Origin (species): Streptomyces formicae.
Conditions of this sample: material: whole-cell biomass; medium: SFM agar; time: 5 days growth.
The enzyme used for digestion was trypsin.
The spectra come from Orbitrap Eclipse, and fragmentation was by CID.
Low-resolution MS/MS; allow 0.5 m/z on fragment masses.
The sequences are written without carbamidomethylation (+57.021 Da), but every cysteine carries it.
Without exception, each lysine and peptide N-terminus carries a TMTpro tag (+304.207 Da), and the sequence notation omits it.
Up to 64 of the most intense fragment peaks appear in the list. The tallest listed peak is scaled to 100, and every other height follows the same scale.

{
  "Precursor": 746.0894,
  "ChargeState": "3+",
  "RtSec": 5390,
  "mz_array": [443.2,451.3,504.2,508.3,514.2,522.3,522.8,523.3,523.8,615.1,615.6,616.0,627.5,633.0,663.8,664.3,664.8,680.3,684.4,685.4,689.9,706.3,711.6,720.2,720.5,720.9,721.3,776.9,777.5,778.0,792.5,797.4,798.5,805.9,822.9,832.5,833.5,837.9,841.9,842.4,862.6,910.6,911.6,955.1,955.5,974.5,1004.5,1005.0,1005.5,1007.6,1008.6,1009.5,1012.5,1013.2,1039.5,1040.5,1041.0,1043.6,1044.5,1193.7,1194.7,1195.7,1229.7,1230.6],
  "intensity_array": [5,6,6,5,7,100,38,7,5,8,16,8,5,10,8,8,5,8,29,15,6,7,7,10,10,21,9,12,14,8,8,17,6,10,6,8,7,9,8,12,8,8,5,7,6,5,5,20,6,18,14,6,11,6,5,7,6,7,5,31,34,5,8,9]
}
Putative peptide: RGEIPADWPLIGLANPGR
Confidence: 90%
Modifications: only the fixed ones
Chemical formula: C95[13C]7H163N27[15N]2O27
Theoretical neutral mass: 2235.2449 Da
Precursor error: +0.7 ppm
Matched intensity: 46%
Cleavages seen: 8 of 17
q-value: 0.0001
Organism: Streptomyces formicae
Neutral mass: 2235.246 Da
What each peak is:
522.3  b7(2+)
1193.7  y11
684.4  y7
720.9  b10(2+)
1007.6  y10
797.4  y8
615.6  b8(2+)
685.4  y7+i
1008.6  y10+i
776.9  b11(2+)
805.9  b12(2+)
1229.7  b8
664.3  b9(2+)
1043.6  b7
514.2  y5
798.5  y8+i
627.5  y6
443.2  y4
1044.5  b7+i